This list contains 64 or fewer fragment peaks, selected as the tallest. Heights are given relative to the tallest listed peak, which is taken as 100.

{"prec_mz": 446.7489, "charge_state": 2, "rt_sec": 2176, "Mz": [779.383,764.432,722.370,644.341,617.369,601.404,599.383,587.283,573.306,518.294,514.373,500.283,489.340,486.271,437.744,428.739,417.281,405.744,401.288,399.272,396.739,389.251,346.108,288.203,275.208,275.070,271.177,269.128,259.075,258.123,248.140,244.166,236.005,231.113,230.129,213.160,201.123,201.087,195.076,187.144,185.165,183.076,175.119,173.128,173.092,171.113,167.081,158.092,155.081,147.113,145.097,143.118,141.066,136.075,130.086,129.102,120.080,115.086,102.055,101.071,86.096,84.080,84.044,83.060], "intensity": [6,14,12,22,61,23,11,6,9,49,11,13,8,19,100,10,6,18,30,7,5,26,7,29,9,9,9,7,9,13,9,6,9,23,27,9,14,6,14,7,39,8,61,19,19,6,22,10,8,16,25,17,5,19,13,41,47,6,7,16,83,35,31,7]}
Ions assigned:
175.12 y1
288.20 y2
389.25 y3
518.29 y4
764.43 y6
158.09 y1-NH3
271.18 y2-NH3
500.28 y4-H2O
258.12 b2-H2O
587.28 b5-H2O
101.07 a1
248.14 a2
437.74 prec-H2O++
84.04 imm(E-H2O)
86.10 imm(L/I)
102.06 imm(E)
120.08 imm(F)
Peptide call: QFVETLR
Match confidence: almost certain
Calculated mass: 891.4814 Da
Precursor error: +2.0 ppm
Protein match: GrpE protein homolog (KIW84_053944, A0A9D4WU13)
Residues: 202-208
Order taken from the database: F2-V3

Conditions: Sample: Lathyrus oleraceus. Sample details: material: chloroplast membrane fraction; extract: sucrose gradient membrane fraction, in-gel tryptic digest. Enzymatic digestion was performed using trypsin. Instrument for these spectra: Orbitrap Eclipse.